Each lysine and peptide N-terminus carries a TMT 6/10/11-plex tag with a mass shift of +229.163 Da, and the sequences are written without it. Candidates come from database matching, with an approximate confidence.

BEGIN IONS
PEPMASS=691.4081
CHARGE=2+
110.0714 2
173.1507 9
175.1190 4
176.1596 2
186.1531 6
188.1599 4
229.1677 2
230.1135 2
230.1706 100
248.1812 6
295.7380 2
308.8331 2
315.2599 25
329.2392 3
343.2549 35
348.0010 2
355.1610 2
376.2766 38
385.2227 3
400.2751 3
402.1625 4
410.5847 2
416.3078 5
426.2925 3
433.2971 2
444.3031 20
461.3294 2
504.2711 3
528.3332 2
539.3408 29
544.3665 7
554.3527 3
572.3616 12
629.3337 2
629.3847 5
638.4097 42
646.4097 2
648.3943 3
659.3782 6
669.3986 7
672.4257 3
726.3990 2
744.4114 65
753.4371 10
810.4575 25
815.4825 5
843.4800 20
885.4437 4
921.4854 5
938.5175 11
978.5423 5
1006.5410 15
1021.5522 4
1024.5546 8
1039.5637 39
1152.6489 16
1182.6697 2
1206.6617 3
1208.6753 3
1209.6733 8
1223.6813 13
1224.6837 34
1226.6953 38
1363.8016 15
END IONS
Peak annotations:
m/z 376.2766: y1
m/z 539.3408: y2
m/z 638.4097: y3
m/z 753.4371: y4
m/z 810.4575: y5
m/z 938.5175: y6
m/z 1039.5637: y7
m/z 343.2549: b1
m/z 444.3031: b2
m/z 572.3616: b3
m/z 629.3847: b4
m/z 744.4114: b5
m/z 843.4800: b6
m/z 1006.5410: b7
m/z 921.4854: y6-NH3
m/z 1021.5522: y7-H2O
m/z 426.2925: b2-H2O
m/z 554.3527: b3-H2O
m/z 726.3990: b5-H2O
m/z 315.2599: a1
m/z 416.3078: a2
m/z 544.3665: a3
m/z 815.4825: a6
m/z 978.5423: a7
m/z 230.1135: internal-TQ
m/z 402.1625: internal-TQGD
m/z 230.1706: tag ion
Peptide matches: {"LTQGDVYK": "99%"}
Mods: only the fixed ones
Elemental formula: C57[13C]8H106N12[15N]2O18
Precursor error: -0.2 ppm
Bonds covered: 7 of 7
Measured neutral mass: 1380.802 Da
Stretches of unproven order: none

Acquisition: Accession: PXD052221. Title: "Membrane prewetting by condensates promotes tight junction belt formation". Species of origin: Canis lupus familiaris. The sample: strain: MDCK-II. Proteins were cut into peptides with trypsin. Run on Orbitrap Fusion Lumos.